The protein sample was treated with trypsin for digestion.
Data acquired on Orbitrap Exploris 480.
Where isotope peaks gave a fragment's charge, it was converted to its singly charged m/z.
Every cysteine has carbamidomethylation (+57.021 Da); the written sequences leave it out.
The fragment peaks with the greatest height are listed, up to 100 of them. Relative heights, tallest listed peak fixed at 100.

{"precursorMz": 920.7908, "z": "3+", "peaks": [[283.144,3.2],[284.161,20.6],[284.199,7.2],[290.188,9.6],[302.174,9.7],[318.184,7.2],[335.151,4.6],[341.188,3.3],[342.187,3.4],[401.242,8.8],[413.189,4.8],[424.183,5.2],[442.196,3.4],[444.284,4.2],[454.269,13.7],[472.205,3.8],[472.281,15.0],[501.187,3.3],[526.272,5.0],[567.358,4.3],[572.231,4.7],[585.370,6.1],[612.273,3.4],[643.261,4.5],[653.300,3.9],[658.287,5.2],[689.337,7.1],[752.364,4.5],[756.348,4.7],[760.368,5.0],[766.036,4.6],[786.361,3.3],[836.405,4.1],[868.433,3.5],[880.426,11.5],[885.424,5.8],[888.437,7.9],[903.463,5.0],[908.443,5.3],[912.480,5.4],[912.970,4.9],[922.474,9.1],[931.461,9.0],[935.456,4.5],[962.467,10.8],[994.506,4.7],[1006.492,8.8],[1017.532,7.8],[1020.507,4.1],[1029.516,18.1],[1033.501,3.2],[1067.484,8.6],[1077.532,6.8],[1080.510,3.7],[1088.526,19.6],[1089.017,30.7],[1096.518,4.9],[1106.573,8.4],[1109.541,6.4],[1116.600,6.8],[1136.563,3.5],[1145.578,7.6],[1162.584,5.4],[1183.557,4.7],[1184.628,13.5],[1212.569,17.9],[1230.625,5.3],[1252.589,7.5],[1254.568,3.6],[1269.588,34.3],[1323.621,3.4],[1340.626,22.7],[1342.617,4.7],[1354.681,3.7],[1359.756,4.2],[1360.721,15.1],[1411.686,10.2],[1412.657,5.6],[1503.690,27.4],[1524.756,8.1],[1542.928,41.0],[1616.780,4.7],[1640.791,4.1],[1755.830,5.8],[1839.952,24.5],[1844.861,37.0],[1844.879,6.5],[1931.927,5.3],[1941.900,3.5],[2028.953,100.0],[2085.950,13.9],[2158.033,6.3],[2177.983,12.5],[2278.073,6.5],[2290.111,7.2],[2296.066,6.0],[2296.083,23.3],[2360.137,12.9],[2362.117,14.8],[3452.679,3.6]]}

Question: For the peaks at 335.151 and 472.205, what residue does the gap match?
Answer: The residue matching the gap of 137.054 is histidine (H), residue mass 137.059.

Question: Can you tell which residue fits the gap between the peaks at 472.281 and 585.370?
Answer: The gap equals 113.089 and corresponds to leucine or isoleucine (L/I), which has a residue mass of 113.084.

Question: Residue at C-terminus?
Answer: It is arginine (R).

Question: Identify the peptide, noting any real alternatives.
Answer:
1. STIVAIFPSPMLYAGPTEVQWHCR (confident)

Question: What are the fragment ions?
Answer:
284.161  b3-H2O
284.199  int(IVA)
302.174  b3
335.151  y2
342.187  int(PML)
401.242  b4
413.189  int(PSPM)
444.284  a5
454.269  b5-H2O
472.205  y3
472.281  b5
526.272  int(PSPML)
567.358  b6-H2O
585.370  b6
658.287  y4
689.337  int(PSPMLY)
752.364  y12 2+
786.361  y5
885.424  y6
1088.526  y18 2+
1136.563  y19-NH3 2+
1212.569  y9
1269.588  y10
1323.621  y11-NH3
1340.626  y11
1503.690  y12
1616.780  y13
1844.861  y15
1931.927  y16
2028.953  y17
2158.033  y18-H2O
2360.137  y20

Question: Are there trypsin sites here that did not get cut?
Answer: The peptide contains none.

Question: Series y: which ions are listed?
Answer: y2, y3, y4, y5, y6, y9, y10, y11, y12, y13, y15, y16, y17, y18 and y20.